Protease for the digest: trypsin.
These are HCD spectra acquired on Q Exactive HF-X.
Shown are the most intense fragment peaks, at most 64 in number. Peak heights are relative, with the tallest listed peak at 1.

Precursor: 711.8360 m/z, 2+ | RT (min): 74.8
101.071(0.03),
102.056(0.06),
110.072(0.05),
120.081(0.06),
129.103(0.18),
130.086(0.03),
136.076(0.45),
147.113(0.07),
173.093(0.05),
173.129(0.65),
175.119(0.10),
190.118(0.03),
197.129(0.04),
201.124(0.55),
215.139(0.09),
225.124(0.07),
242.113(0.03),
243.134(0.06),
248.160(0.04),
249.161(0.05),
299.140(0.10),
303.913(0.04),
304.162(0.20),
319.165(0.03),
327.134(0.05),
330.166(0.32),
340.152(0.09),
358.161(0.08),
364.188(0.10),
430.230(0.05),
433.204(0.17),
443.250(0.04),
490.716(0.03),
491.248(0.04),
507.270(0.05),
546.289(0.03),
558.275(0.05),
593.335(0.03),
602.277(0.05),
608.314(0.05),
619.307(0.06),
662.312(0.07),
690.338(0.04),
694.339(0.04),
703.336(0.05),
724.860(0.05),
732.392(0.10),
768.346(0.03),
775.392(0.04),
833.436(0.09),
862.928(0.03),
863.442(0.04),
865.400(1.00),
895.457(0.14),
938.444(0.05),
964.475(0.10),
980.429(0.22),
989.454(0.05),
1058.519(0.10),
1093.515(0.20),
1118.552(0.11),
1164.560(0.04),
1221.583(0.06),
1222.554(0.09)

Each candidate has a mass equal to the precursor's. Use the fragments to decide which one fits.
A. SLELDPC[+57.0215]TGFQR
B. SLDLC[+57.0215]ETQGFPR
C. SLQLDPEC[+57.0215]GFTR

A, SLELDPC[+57.0215]TGFQR. The matched b and y ions number 14 for A, 3 for B and 3 for C.

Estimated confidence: confident, 99%
Fragment ions: 865.400 -> y7, 173.129 -> a2, 201.124 -> b2, 330.166 -> b3, 980.429 -> y8, 1093.515 -> y9, 433.204 -> y7++, 175.119 -> y1, 1222.554 -> y10, 340.152 -> internal ELD-H2O, 215.139 -> internal LE-CO, 358.161 -> internal ELD, 225.124 -> internal LE-H2O, 243.134 -> internal LE, 120.081 -> imm. F, 102.056 -> imm. E, 608.314 -> y5, 507.270 -> y4, 558.275 -> b5, 443.250 -> b4, 768.346 -> y6, 490.716 -> y8++, 101.071 -> imm. Q